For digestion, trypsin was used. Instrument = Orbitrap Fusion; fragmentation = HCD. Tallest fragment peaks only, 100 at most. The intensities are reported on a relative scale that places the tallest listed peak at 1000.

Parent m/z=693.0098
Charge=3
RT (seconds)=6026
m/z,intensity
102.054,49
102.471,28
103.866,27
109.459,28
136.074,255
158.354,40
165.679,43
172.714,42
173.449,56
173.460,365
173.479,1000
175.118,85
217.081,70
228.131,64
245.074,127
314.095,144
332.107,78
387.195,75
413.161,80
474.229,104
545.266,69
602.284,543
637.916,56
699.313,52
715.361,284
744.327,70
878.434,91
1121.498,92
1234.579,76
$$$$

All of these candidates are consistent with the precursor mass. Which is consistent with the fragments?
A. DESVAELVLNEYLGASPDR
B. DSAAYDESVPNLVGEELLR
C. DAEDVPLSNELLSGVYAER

Option: A; peptide: DESVAELVLNEYLGASPDR. Matched b and y ions stand at 10 for A, 1 for B and 1 for C.

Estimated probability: 99%
Explained peaks:
imm. E 102.054
imm. Y 136.074
y1 175.118
a2 217.081
int LN 228.131
b2 245.074
b3-H2O 314.095
b3 332.107
y3 387.195
b4-H2O 413.161
y4 474.229
y5 545.266
y6 602.284
y7 715.361
b7 744.327
y8 878.434
y10 1121.498
y11 1234.579